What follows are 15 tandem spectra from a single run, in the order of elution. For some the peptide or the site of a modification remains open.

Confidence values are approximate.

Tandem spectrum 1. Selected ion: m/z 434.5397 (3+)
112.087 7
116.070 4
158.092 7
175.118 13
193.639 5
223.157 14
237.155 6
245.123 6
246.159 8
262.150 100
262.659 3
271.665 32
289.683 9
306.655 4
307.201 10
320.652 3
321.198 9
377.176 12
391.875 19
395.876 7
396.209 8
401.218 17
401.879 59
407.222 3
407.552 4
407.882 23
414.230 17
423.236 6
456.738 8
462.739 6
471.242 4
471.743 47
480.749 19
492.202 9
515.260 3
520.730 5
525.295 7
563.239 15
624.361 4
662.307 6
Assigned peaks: 175.118 y1; 262.150 y2; 377.176 y3; 492.202 y4; 563.239 y5; 662.307 y6; 193.639 b1^2; 237.155 b2^2; 320.652 b3^2; 520.730 b7^2; 158.092 y1-17; 245.123 y2-17; 271.665 b3-98^2; 321.198 b4-98^2; 414.230 b6-98^2; 471.743 b7-98^2; 515.260 b8-98^2; 401.879 precursor-98^3; 112.087 R-17 immonium
Candidates, best first: {"[+229.1629]-RSS[+79.9663]VADDSR": "85%", "[+229.1629]-RS[+79.9663]SVADDSR": "15%"}
The fragments leave the site open.
Mods: a TMT 6/10/11-plex tag on the N-terminus and phosphorylation on S3; Mass error: -0.2 ppm; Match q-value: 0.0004

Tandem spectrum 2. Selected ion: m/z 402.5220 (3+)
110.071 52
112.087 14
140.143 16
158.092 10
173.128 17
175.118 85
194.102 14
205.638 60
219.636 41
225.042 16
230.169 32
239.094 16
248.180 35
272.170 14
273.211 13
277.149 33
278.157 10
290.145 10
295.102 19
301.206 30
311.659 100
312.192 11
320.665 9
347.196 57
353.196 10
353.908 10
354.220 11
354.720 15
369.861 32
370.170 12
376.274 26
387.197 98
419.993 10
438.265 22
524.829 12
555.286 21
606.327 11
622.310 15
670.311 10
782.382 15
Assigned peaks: 175.118 y1; 290.145 y2; 387.197 y3; 194.102 y3^2; 301.206 b1; 438.265 b2; 219.636 b2^2; 277.149 b3^2; 158.092 y1-17; 370.170 y3-17; 555.286 y5-98; 670.311 y6-98; 622.310 b4-98; 311.659 b4-98^2; 273.211 a1; 369.861 precursor-98^3; 110.071 H immonium; 112.087 R-17 immonium; 230.169 tag ion
Candidates, best first: {"[+229.1629]-AHDS[+79.9663]VPDR": "99%"}
Mods: a TMT 6/10/11-plex tag on the N-terminus and phosphorylation on S4; Mass error: +0.1 ppm; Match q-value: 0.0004

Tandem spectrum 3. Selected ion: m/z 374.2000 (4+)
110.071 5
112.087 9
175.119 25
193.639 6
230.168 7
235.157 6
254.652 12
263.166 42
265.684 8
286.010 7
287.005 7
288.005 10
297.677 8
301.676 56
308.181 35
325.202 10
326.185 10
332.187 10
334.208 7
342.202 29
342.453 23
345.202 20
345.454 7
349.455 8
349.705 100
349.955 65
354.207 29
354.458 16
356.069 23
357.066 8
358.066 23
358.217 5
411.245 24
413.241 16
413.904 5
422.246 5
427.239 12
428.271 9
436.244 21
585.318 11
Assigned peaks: 175.119 y1; 428.271 y3; 263.166 y4^2; 193.639 b1^2; 301.676 b3^2; 358.217 b4^2; 411.245 y3-17; 254.652 y4-17^2; 297.677 y5-98^2; 235.157 b2-18^2; 585.318 b3-17; 436.244 b6-98^2; 349.705 precursor-98^4; 112.087 R-17 immonium; 230.168 tag ion; 349.955 precursor-98^4 13C
Candidates, best first: {"[+229.1629]-RTDLSS[+79.9663]PPRR": "95%"}
Mods: a TMT 6/10/11-plex tag on the N-terminus and phosphorylation on S6; Mass error: -0.4 ppm; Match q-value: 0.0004

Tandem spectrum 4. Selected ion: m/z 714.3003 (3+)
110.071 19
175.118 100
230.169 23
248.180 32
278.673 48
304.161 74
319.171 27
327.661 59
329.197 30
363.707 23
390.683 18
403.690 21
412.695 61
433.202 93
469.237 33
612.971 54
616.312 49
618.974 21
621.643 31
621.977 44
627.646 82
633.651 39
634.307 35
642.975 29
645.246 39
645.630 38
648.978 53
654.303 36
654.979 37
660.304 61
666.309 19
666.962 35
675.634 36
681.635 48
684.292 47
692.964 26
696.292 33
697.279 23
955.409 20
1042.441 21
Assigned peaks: 175.118 y1; 319.171 y3; 327.661 b3^2; 955.409 y9-64; 1042.441 y10-64; 278.673 b3-98^2; 329.197 b4-98^2; 412.695 b5-98^2; 469.237 b6-98^2; 681.635 precursor-98^3; 692.964 precursor-64^3; 230.169 tag ion
Candidates, best first: {"[+229.1629]-SRT[+79.9663]TS[+79.9663]LSSSYSM[+15.9949]EGSR": "60%", "[+229.1629]-S[+79.9663]RTTS[+79.9663]LSSSYSM[+15.9949]EGSR": "20%"}
The fragments leave the site open.

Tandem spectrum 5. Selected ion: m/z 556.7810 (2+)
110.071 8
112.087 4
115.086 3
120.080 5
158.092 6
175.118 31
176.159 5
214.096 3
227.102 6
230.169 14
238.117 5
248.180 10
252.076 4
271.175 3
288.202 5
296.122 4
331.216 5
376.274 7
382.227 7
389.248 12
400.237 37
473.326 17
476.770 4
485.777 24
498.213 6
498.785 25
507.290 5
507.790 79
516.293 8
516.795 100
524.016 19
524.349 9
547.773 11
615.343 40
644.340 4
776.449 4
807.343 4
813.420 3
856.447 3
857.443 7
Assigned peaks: 175.118 y1; 288.202 y2; 389.248 y3; 615.343 y5; 331.216 b1; 498.213 b2; 158.092 y1-17; 271.175 y2-17; 400.237 b2-98; 807.343 b5-18; 507.790 precursor-98^2; 547.773 precursor-18^2; 227.102 internal-PE; 112.087 R-17 immonium; 230.169 tag ion
Candidates, best first: {"[+229.1629]-TS[+79.9663]PETLR": "98%"}
Mods: a TMT 6/10/11-plex tag on the N-terminus and phosphorylation on S2; Mass error: -0.3 ppm

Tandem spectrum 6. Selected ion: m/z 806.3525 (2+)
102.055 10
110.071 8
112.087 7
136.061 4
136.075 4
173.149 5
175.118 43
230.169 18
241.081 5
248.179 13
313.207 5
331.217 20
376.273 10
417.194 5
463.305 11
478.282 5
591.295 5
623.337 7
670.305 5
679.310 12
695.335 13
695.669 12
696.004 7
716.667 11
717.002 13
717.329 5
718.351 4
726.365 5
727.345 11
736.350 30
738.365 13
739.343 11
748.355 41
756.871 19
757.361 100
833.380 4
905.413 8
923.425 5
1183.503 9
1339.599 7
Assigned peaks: 175.118 y1; 331.217 y2; 313.207 y2-18; 591.295 y4-18; 905.413 b6-98; 1183.503 b8-98; 1339.599 b9-98; 670.305 b9-98^2; 757.361 precursor-98^2; 102.055 E immonium; 112.087 R-17 immonium; 136.075 Y immonium; 230.169 tag ion
Candidates, best first: {"[+229.1629]-T[+79.9663]FSNEDYDRR": "40%", "[+229.1629]-TFS[+79.9663]NEDYDRR": "30%", "[+229.1629]-TFSNEDY[+79.9663]DRR": "15%"}
The fragments leave the site open.

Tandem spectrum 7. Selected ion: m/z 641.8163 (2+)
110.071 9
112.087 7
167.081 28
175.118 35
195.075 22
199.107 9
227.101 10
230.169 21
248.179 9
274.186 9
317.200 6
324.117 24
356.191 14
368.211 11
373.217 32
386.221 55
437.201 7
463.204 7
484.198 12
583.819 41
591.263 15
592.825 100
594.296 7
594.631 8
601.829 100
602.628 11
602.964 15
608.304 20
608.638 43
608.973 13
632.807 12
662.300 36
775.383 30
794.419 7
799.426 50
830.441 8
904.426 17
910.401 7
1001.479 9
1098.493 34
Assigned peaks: 175.118 y1; 373.217 y3; 799.426 y7; 317.200 b1; 484.198 b2; 910.401 b6; 356.191 y3-17; 386.221 b2-98; 592.825 precursor-98^2; 632.807 precursor-18^2; 112.087 R-17 immonium; 230.169 tag ion
Candidates, best first: {"[+229.1629]-SS[+79.9663]PSLEPTR": "99%"}
Mods: a TMT 6/10/11-plex tag on the N-terminus and phosphorylation on S2; Mass error: +0.9 ppm; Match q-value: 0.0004

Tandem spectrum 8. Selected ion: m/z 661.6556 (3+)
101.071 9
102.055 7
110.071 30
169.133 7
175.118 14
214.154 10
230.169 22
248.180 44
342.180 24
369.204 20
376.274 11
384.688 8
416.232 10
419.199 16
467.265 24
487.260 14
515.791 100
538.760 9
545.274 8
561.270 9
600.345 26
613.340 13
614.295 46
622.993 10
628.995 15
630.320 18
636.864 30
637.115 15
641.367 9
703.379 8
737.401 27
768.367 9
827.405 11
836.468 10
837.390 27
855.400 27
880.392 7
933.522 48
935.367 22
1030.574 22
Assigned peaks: 175.118 y1; 487.260 y4; 600.345 y5; 737.401 y6; 369.204 y6^2; 836.468 y7; 933.522 y8; 467.265 y8^2; 1030.574 y9; 515.791 y9^2; 416.232 b2; 545.274 b3; 614.295 b4-98; 768.367 b6-98; 855.400 b7-98; 935.367 b7-18; 628.995 precursor-98^3; 101.071 Q immonium; 102.055 E immonium; 110.071 H immonium; 230.169 tag ion
Candidates, best first: {"[+229.1629]-GEES[+79.9663]PGSPPVHLQSPR": "99%"}
Mods: a TMT 6/10/11-plex tag on the N-terminus and phosphorylation on S4; Mass error: -0.6 ppm; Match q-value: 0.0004

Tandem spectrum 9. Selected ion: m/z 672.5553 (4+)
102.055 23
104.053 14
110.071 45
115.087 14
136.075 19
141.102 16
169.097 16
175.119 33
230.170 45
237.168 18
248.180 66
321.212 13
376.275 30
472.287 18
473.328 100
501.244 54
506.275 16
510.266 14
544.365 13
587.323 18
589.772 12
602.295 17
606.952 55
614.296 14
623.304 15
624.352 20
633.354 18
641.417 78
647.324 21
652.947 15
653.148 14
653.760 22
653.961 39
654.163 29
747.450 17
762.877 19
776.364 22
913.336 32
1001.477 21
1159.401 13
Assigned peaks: 175.119 y1; 510.266 y4; 647.324 y5; 776.364 y6; 1001.477 y8; 501.244 y8^2; 506.275 b7-98^2; 589.772 b8-18^2; 102.055 E immonium; 104.053 M immonium; 110.071 H immonium; 230.170 tag ion
Candidates, best first: {"[+229.1629]-RIS[+79.9663]DNVDSVEM[+15.9949]DPQEHSFTR": "85%"}
Mods: a TMT 6/10/11-plex tag on the N-terminus, phosphorylation on S3 and oxidation on M11; Mass error: +0.9 ppm; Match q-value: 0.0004

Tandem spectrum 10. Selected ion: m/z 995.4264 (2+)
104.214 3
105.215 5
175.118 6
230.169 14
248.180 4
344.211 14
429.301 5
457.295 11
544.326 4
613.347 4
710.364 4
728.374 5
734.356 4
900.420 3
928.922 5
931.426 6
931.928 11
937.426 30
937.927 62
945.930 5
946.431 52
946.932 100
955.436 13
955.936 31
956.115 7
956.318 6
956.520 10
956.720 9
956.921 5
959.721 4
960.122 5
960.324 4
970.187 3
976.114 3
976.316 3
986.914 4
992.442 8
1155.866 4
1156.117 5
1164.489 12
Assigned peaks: 175.118 y1; 734.356 y7; 992.442 y9; 1164.489 y11; 344.211 b1; 457.295 b2; 544.326 b3; 613.347 b4-98; 728.374 b5-98; 900.420 b7-98; 429.301 a2; 946.431 precursor-98^2; 986.914 precursor-17^2; 230.169 tag ion; 946.932 precursor-98^2 13C
Candidates, best first: {"[+229.1629]-NISS[+79.9663]DGDEENLSGGMR": "95%"}
Mods: a TMT 6/10/11-plex tag on the N-terminus and phosphorylation on S4; Mass error: +1.7 ppm; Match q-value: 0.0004

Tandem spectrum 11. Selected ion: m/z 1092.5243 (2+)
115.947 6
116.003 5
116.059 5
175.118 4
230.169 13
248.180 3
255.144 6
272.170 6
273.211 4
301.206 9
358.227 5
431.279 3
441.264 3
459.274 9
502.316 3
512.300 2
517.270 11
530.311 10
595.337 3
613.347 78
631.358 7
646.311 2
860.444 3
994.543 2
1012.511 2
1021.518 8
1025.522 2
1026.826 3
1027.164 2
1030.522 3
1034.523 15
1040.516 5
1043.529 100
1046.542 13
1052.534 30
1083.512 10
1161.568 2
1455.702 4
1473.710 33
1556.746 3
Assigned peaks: 175.118 y1; 272.170 y2; 517.270 y5; 646.311 y6; 860.444 y8; 1046.542 y10; 1161.568 y11; 1473.710 y14; 301.206 b1; 358.227 b2; 459.274 b3; 530.311 b4; 255.144 y2-17; 1455.702 y14-18; 1556.746 y15-98; 441.264 b3-18; 512.300 b4-18; 613.347 b5-98; 1040.516 b9-98; 273.211 a1; 431.279 a3; 502.316 a4; 1043.529 precursor-98^2; 1083.512 precursor-18^2; 230.169 tag ion
Candidates, best first: {"[+229.1629]-AGTAT[+79.9663]PSQDSVTLESGTPR": "80%", "[+229.1629]-AGTATPS[+79.9663]QDSVTLESGTPR": "20%"}
The fragments leave the site open.

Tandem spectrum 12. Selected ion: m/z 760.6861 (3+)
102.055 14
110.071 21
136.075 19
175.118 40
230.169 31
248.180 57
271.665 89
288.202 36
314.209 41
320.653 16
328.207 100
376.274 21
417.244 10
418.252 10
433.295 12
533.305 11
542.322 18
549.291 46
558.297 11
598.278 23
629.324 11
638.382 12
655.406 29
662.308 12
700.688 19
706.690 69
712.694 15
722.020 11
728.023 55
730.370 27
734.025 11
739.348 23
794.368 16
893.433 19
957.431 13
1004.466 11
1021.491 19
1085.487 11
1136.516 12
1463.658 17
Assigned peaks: 175.118 y1; 288.202 y2; 417.244 y3; 794.368 y6; 957.431 y7; 1085.487 y8; 320.653 b3^2; 598.278 b8^2; 662.308 b9^2; 629.324 y5-64; 730.370 y6-64; 893.433 y7-64; 1021.491 y8-64; 1136.516 y9-64; 1463.658 y12-64; 542.322 b3-98; 271.665 b3-98^2; 655.406 b4-98; 328.207 b4-98^2; 549.291 b8-98^2; 728.023 precursor-98^3; 739.348 precursor-64^3; 102.055 E immonium; 136.075 Y immonium; 230.169 tag ion
Candidates, best first: {"[+229.1629]-RSS[+79.9663]LPTEDQYTM[+15.9949]EELR": "80%", "[+229.1629]-RS[+79.9663]SLPTEDQYTM[+15.9949]EELR": "20%"}
The fragments leave the site open.

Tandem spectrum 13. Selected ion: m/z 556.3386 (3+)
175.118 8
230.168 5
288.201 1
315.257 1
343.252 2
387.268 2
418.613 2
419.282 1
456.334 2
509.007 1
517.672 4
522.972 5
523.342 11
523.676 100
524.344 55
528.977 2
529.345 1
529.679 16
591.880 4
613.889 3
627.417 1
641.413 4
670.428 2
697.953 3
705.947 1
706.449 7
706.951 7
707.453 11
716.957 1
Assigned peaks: 175.118 y1; 288.201 y2; 387.268 y3; 343.252 b1; 456.334 b2; 613.889 y9-98^2; 591.880 b7-98^2; 641.413 b8-98^2; 697.953 b9-98^2; 315.257 a1; 523.676 precursor-98^3; 230.168 tag ion
Candidates, best first: {"[+229.1629]-LLQS[+79.9663]AK[+229.1629]TVLR": "70%", "[+229.1629]-LLQSAK[+229.1629]T[+79.9663]VLR": "25%"}
The fragments leave the site open.

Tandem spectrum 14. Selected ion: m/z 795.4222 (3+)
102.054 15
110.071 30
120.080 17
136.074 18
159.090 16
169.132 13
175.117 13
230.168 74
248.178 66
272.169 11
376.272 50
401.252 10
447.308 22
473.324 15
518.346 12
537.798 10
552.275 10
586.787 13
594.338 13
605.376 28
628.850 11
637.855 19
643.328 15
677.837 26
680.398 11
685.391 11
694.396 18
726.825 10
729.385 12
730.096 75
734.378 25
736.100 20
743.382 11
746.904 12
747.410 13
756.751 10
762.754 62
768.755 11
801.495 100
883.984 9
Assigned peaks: 376.272 y1; 447.308 y2; 518.346 y3; 605.376 y4; 801.495 y6; 401.252 y6^2; 552.275 b5^2; 586.787 b6-98^2; 643.328 b7-98^2; 726.825 b8-18^2; 743.382 b9-98^2; 762.754 precursor-98^3; 102.054 E immonium; 136.074 Y immonium; 230.168 tag ion
Candidates, best first: {"[+229.1629]-YGS[+79.9663]K[+229.1629]ES[+79.9663]LSIPVSAAK[+229.1629]": "90%", "[+229.1629]-Y[+79.9663]GSK[+229.1629]ES[+79.9663]LSIPVSAAK[+229.1629]": "10%"}
The fragments leave the site open.
Mods: a TMT 6/10/11-plex tag on the N-terminus, phosphorylation on S3, a TMT 6/10/11-plex tag on K4, phosphorylation on S6 and a TMT 6/10/11-plex tag on K15; Mass error: +1.6 ppm; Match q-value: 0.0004

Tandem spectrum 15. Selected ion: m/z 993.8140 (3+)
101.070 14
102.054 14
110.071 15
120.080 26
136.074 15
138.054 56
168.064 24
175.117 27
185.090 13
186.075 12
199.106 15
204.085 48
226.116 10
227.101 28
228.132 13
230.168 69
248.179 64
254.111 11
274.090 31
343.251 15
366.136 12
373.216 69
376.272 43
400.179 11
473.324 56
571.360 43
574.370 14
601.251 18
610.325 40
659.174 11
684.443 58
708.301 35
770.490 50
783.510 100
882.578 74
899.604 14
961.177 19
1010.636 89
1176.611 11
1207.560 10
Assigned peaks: 175.117 y1; 373.216 y3; 708.301 y6; 343.251 b1; 571.360 b3; 684.443 b4; 783.510 b5; 882.578 b6; 1010.636 b7; 610.325 y6-98; 185.090 internal-PS; 199.106 internal-PT; 226.116 internal-QP; 227.101 internal-PE; 228.132 internal-VQ; 400.179 internal-QPSS; 601.251 internal-PSSQNS; 101.070 Q immonium; 102.054 E immonium; 230.168 tag ion
Candidates, best first: {"[+229.1629]-LLDLVVQPSSQNSPESSNM[+15.9949]PGT[+79.9663]PTR": "90%"}
Mods: a TMT 6/10/11-plex tag on the N-terminus, oxidation on M19 and phosphorylation on T22; Mass error: -1.9 ppm; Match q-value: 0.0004

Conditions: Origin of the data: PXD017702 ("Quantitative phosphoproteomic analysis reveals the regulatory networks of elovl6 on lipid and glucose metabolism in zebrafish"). The sample under study is from Danio rerio. Liver lysis in 8 M urea, trypsin digestion, TMT labelling and pooling, high-pH reverse-phase fractionation into 6 fractions, IMAC phosphopeptide enrichment; nanoLC (EASY-nLC 1000) Q Exactive Plus DDA, HCD. Recorded for this sample: material: liver; extract: IMAC phosphopeptide enrichment; tmt mix: wild type and elovl6 knockout livers. Proteolysis: trypsin. Precursors were fragmented using HCD; instrument: Q Exactive Plus.